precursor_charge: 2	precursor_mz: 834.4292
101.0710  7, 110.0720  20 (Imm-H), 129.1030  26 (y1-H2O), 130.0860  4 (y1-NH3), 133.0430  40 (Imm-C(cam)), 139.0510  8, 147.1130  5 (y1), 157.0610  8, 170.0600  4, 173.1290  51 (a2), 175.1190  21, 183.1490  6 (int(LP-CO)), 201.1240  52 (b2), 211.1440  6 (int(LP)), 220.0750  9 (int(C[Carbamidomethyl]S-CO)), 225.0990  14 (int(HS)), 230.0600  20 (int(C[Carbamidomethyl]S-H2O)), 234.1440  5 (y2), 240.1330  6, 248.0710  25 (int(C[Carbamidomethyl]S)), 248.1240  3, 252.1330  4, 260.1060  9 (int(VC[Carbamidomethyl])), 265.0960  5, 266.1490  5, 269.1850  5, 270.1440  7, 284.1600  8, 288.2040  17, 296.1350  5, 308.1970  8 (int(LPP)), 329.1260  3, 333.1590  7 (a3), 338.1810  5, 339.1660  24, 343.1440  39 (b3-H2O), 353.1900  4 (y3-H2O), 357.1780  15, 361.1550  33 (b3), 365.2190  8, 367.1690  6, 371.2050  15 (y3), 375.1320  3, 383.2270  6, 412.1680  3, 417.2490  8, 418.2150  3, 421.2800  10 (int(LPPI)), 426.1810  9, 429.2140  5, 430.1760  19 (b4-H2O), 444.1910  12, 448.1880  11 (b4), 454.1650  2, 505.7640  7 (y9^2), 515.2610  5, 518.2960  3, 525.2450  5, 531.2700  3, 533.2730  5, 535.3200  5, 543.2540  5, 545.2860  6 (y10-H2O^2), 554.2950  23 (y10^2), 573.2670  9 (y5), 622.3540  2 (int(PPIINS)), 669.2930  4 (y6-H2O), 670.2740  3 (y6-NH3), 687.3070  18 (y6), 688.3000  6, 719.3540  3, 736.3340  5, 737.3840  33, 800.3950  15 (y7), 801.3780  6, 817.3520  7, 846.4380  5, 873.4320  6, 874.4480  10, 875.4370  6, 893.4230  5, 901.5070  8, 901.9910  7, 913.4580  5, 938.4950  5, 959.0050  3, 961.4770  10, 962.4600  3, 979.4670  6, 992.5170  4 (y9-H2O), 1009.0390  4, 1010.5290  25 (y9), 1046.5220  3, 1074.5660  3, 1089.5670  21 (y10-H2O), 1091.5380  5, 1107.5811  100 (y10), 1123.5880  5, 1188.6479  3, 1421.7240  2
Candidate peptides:
* TVC[Carbamidomethyl]SLPPIINSDHSK (firm)
PTMs: carbamidomethylation on C3; Chemical formula: C71H118N20O24S; Mass error: +5.4 ppm; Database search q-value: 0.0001; Organism: Neurospora crassa

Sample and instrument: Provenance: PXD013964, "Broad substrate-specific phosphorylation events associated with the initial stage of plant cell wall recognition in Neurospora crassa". Sample organism: Neurospora crassa. The sample: strain: FGSC 2489; genotype: wild type; medium: Vogel's salts, pre-grown on 2% sucrose; treatment: cellobiose; dose: 0.5%; time: 2 minute. Protein digestion was performed with trypsin. The mass spectrometer was Q Exactive.